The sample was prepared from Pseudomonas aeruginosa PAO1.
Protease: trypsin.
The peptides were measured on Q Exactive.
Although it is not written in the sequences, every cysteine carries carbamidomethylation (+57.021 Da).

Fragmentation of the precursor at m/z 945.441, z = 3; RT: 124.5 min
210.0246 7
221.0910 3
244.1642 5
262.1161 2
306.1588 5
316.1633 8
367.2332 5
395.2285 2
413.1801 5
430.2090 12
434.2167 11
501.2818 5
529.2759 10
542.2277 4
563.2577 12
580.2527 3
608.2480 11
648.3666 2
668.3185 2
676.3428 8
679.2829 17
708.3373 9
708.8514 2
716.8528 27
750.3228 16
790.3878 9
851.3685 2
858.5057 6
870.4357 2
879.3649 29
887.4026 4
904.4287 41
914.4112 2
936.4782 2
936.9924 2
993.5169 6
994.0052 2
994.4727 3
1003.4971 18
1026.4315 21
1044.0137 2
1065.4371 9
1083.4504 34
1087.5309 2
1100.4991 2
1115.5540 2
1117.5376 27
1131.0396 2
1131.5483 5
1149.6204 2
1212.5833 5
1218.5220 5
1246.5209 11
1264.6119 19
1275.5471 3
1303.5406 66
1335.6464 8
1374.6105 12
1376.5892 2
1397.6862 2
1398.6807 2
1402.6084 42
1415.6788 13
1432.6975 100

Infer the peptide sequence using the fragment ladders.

The precursor at m/z 945.441 with charge 3+ has a neutral mass of 2833.301 Da.

y ladder (C-terminus first), start = water + proton (19.018):
y2 306.1588: +287.1410 = a gap that fits M + R, or T + W (order open)
y3 434.2167: +128.0579 = Q
y4 563.2577: +129.0410 = E
y5 676.3428: +113.0851 = L/I
y6 790.3878: +114.0450 = N
y7 904.4287: +114.0409 = N
y8 1003.4971: +99.0684 = V
y9 1117.5376: +114.0405 = N
y10 1264.6119: +147.0743 = F
y11 1335.6464: +71.0345 = A
y12 1432.6975: +97.0511 = P
Step from the last y ion to MH+: 1401.61 = residues left unassigned

Reading from the N-terminal end, the b series starts at a proton (1.007):
b(n) 608.2480: +607.2407 = residues left unassigned
b(n) 679.2829: +71.0349 = A
b(n) 750.3228: +71.0399 = A
b(n) 879.3649: +129.0421 = E
b(n) 1026.4315: +147.0666 = F
b(n) 1083.4504: +57.0189 = G
b(n) 1246.5209: +163.0705 = Y
b(n) 1303.5406: +57.0197 = G
b(n) 1402.6084: +99.0678 = V

Sequence with mass gaps: [607.2407 Da]AAEFGYGVPAFNVNNLEQ[287.1410 Da]. Each L may be isoleucine.

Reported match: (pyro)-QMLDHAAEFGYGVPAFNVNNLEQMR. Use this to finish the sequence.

(pyro)-QMLDH accounts for the 607.2407 gap (calc. 607.242).
MR accounts for the 287.1410 gap (calc. 287.142).
Calculated mass 2833.295 Da; observed 2833.301 Da.

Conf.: 99%
Explained peaks:
* 221.0910 = GY internal
* 262.1161 = FN internal
* 306.1588 = y2
* 316.1633 = PAF internal
* 430.2090 = PAFN internal
* 434.2167 = y3
* 529.2759 = PAFNV internal
* 542.2277 = b10++
* 563.2577 = y4
* 580.2527 = a5
* 608.2480 = b5
* 676.3428 = y5
* 679.2829 = b6
* 708.3373 = y12-NH3++
* 716.8528 = y12++
* 750.3228 = b7
* 790.3878 = y6
* 851.3685 = a8
* 879.3649 = b8
* 887.4026 = y7-NH3
* 904.4287 = y7
* 1003.4971 = y8
* 1026.4315 = b9
* 1065.4371 = b10-H2O
* 1083.4504 = b10
* 1117.5376 = y9
* 1218.5220 = a11
* 1246.5209 = b11
* 1264.6119 = y10
* 1275.5471 = a12
* 1303.5406 = b12
* 1335.6464 = y11
* 1374.6105 = a13
* 1402.6084 = b13
* 1415.6788 = y12-NH3
* 1432.6975 = y12